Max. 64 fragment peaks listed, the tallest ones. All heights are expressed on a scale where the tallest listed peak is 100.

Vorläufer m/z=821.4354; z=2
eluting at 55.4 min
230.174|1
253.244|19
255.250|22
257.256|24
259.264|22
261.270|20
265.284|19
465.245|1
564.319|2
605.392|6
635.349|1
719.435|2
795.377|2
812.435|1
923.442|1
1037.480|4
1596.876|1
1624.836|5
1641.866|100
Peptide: (+304.21)-C(+57.02)VAC(+57.02)QNPGK(+304.21)
Match confidence: fairly high
Formula: C56[13C]14H118N16[15N]4O20S2 | Theoretical neutral mass: 1640.8624 Da | Mass error: -3.7 ppm | Backbone bonds with an ion: 6 of 8 | Neutral mass: 1640.856 Da | Order not shown by the fragments: P7-K9
Marked peaks: 1641.866: parent | 605.392: y3 | 1037.480: b6 | 564.319: b2 | 719.435: y4 | 795.377: b4 | 923.442: b5 | 635.349: b3 | 812.435: parent-H2O++ | 465.245: b1

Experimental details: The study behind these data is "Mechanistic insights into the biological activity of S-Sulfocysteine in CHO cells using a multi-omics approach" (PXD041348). organism=Cricetulus griseus. Cleaved with trypsin. The experiment used timsTOF Pro as its mass spectrometer.